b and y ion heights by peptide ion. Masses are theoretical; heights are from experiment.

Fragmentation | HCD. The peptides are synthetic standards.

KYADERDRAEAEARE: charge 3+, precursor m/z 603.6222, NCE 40
148.0604:186 "y(1)",288.1428:14 "y(5)++",292.1656:114 "b(2)",304.1616:71 "y(2)",363.2027:57 "b(3)",375.1987:1000 "y(3)",
466.2332:571 "y(8)++",478.2296:214 "b(4)",504.2412:114 "y(4)",517.7543:129 "b(8)++",523.7467:186 "y(9)++",553.2729:29 "b(9)++",
575.2784:400 "y(5)",601.7972:229 "y(10)++",607.2722:57 "b(5)",617.7942:186 "b(10)++",653.3127:57 "b(11)++",666.3185:229 "y(11)++",
704.3210:243 "y(6)",717.8340:429 "b(12)++",723.8320:29 "y(12)++",753.3526:100 "b(13)++",759.3506:214 "y(13)++",763.3734:43 "b(6)",
775.3581:229 "y(7)",840.8823:86 "y(14)++",878.4003:114 "b(7)"

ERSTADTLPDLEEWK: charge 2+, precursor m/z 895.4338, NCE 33
147.1128:359 "y(1)",286.1510:77 "b(2)",333.1921:1000 "y(2)",373.1830:26 "b(3)",462.2347:231 "y(3)",543.7567:51 "b(10)++",
545.2678:51 "b(5)",591.2773:231 "y(4)",600.2988:51 "b(11)++",660.2947:795 "b(6)",704.3614:385 "y(5)",761.3424:231 "b(7)",
819.3883:26 "y(6)",822.3810:77 "b(14)++",830.9125:128 "y(14)++",874.4265:1000 "b(8)",916.4411:564 "y(7)",1029.5251:77 "y(8)",
1086.5062:923 "b(10)",1130.5729:205 "y(9)",1199.5902:179 "b(11)",1245.5997:51 "y(10)",1328.6328:359 "b(12)",1457.6754:846 "b(13)",
1643.7548:128 "b(14)"

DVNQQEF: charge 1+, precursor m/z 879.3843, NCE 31
166.0863:636 "y(1)",215.1026:1000 "b(2)",329.1456:523 "b(3)",423.1874:318 "y(3)",457.2041:818 "b(4)",585.2627:682 "b(5)",
714.3053:250 "b(6)"

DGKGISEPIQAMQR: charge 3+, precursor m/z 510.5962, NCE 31
175.1190:150 "y(1)",303.1775:70 "y(2)",317.1605:10 "y(5)++",344.1690:20 "b(7)++",358.1721:20 "b(4)",373.7025:60 "y(6)++",
392.6954:130 "b(8)++",422.2289:160 "y(7)++",434.2180:150 "y(3)",505.2551:520 "y(4)",558.2882:60 "b(6)",633.3137:1000 "y(5)",
687.3308:700 "b(7)",746.3978:140 "y(6)",784.3835:60 "b(8)",843.4506:80 "y(7)",897.4677:90 "b(9)"

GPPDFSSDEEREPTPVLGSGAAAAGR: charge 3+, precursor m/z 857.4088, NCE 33
155.0815:380 "b(2)",175.1190:190 "y(1)",252.1343:30 "b(3)",367.1612:50 "b(4)",573.3104:60 "y(7)",660.3423:100 "y(8)",
717.3638:340 "y(9)",755.4102:150 "y(16)++",819.9315:150 "y(17)++",830.4479:210 "y(10)",884.4528:230 "y(18)++",941.9663:60 "y(19)++",
985.4823:120 "y(20)++",1026.5691:240 "y(12)",1028.9983:340 "y(21)++",1102.5326:510 "y(22)++",1160.0460:280 "y(23)++",1208.5724:1000 "y(24)++",
1224.6696:170 "y(14)",1353.7122:40 "y(15)"

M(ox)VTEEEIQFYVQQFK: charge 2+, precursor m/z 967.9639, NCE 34
147.1128:180 "y(1)",247.1111:1000 "b(2)",294.1812:340 "y(2)",348.1588:570 "b(3)",422.2398:340 "y(3)",477.2014:180 "b(4)",
550.2984:580 "y(4)",606.2440:210 "b(5)",649.3668:560 "y(5)",735.2866:200 "b(6)",794.3881:20 "y(12)++",812.4301:540 "y(6)",
848.3706:50 "b(7)",959.4985:550 "y(7)",976.4292:40 "b(8)",1087.5571:330 "y(8)",1123.4976:40 "b(9)",1200.6411:260 "y(9)",
1329.6837:160 "y(10)",1458.7263:120 "y(11)",1587.7689:80 "y(12)",1688.8167:120 "y(13)"

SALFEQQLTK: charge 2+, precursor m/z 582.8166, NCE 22
147.1128:130 "y(1)",159.0764:270 "b(2)",248.1605:210 "y(2)",272.1605:560 "b(3)",361.2445:70 "y(3)",419.2289:140 "b(4)",
447.2400:120 "y(7)++",489.3031:80 "y(4)",503.7820:1000 "y(8)++",539.3006:50 "y(9)++",548.2715:70 "b(5)",617.3617:190 "y(5)",
676.3301:30 "b(6)",746.4043:460 "y(6)",804.3887:30 "b(7)",893.4727:720 "y(7)",917.4727:60 "b(8)",1006.5568:170 "y(8)",
1018.5204:40 "b(9)"

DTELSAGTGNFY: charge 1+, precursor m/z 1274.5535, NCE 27
217.0819:150 "b(2)",329.1496:240 "y(2)",346.1245:840 "b(3)",443.1925:100 "y(3)",459.2086:900 "b(4)",500.2140:120 "y(4)",
546.2406:380 "b(5)",601.2617:390 "y(5)",617.2777:620 "b(6)",658.2831:920 "y(6)",674.2991:440 "b(7)",729.3203:690 "y(7)",
775.3469:440 "b(8)",816.3522:540 "y(8)",832.3683:130 "b(9)",946.4113:200 "b(10)",1093.4796:1000 "b(11)"

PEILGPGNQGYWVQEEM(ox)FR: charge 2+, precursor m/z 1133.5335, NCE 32
175.1190:110 "y(1)",227.1026:890 "b(2)",322.1874:80 "y(2)",340.1867:1000 "b(3)",453.2708:170 "b(4)",469.2228:70 "y(3)",
510.2922:100 "b(5)",598.2654:140 "y(4)",727.3079:180 "y(5)",778.4094:80 "b(8)",855.3665:290 "y(6)",878.8911:290 "y(14)++",
906.4680:100 "b(9)",907.4017:360 "y(15)++",954.4349:250 "y(7)",963.4894:20 "b(10)",963.9438:150 "y(16)++",1020.4858:40 "y(17)++",
1126.5527:40 "b(11)",1140.5143:240 "y(8)",1303.5776:80 "y(9)",1360.5990:220 "y(10)",1488.6576:40 "y(11)",1756.7748:40 "y(14)",
1813.7963:70 "y(15)"

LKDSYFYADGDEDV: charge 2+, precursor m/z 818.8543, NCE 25
118.0863:200 "y(1)",233.1132:910 "y(2)",242.1863:210 "b(2)",357.2133:100 "b(3)",362.1558:160 "y(3)",444.2453:120 "b(4)",
477.1827:60 "y(4)",534.2042:180 "y(5)",607.3086:500 "b(5)",638.2800:180 "b(11)++",649.2311:410 "y(6)",702.8013:150 "b(12)++",
720.2682:780 "y(7)",754.3770:850 "b(6)",760.3148:740 "b(13)++",883.3316:590 "y(8)",917.4404:1000 "b(7)",988.4775:750 "b(8)",
1030.4000:330 "y(9)",1103.5044:470 "b(9)",1160.5259:100 "b(10)",1193.4634:60 "y(10)",1275.5529:330 "b(11)",1404.5955:240 "b(12)",
1519.6223:170 "b(13)"

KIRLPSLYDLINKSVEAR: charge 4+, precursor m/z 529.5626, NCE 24
515.3062:1000 "y(9)++",543.8190:1000 "b(9)++",561.2991:1000 "y(5)",600.3610:1000 "b(10)++",654.3513:500 "y(11)++",663.0493:1000 "y(17)+++",
713.9245:500 "b(12)++"

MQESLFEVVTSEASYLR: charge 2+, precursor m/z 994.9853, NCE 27
175.1190:149 "y(1)",260.1064:388 "b(2)",389.1489:134 "b(3)",476.1810:149 "b(4)",538.2984:104 "y(4)",589.2650:104 "b(5)",
609.3355:179 "y(5)",825.4101:269 "y(7)",926.4578:851 "y(8)",964.4445:239 "b(8)",1025.5262:806 "y(9)",1124.5946:507 "y(10)",
1253.6372:672 "y(11)",1400.7056:1000 "y(12)",1513.7897:224 "y(13)",1600.8217:209 "y(14)",1729.8643:254 "y(15)"